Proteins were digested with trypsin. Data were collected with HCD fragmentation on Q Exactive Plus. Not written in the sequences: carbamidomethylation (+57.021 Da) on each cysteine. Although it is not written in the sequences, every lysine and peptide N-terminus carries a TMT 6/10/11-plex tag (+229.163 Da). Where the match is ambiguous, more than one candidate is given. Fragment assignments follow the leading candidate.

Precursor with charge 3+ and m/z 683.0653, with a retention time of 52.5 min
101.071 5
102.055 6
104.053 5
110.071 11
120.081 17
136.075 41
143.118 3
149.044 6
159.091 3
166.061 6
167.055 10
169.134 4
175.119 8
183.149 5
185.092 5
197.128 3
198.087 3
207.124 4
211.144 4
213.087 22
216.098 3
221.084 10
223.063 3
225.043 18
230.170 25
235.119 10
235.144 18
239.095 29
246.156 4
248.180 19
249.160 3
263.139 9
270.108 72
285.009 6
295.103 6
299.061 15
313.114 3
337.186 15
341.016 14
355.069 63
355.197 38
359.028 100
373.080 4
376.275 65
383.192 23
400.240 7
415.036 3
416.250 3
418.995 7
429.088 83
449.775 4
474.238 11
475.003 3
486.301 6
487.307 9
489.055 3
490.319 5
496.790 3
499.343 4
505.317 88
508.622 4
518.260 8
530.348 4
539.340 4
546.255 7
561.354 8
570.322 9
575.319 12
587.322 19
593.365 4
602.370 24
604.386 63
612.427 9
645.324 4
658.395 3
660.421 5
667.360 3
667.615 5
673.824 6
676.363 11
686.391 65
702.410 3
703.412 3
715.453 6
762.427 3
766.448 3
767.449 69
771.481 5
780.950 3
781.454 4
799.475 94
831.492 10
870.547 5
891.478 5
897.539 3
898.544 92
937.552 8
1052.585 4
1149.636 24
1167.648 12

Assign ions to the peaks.
376.275 [y1], 505.317 [y2], 604.386 [y3], 767.449 [y4], 937.552 [y6], 1052.585 [y7], 1149.636 [y8], 575.319 [y8 2+], 474.238 [b2], 587.322 [b3], 686.391 [b4], 799.475 [b5], 898.544 [b6], 1167.648 [b9], 487.307 [y2-H2O], 658.395 [a4], 771.481 [a5], 870.547 [a6], 169.134 [VP-CO internal], 185.092 [PN(deam)-CO internal], 197.128 [VP internal], 213.087 [PN(deam) internal], 235.144 [YV-CO internal], 263.139 [YV internal], 270.108 [PN(deam)G internal], 383.192 [PN(deam)GI internal], 546.255 [PN(deam)GIY internal], 645.324 [PN(deam)GIYV internal], 102.055 [Imm-E], 136.075 [Imm-Y], 230.170 [intact tag]

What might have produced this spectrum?
  EDLVLVPN(deam)GIYVEK, 0.99

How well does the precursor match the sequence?
The computed m/z is 683.0624; the error is therefore +4.2 ppm.

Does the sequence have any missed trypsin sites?
No site was missed.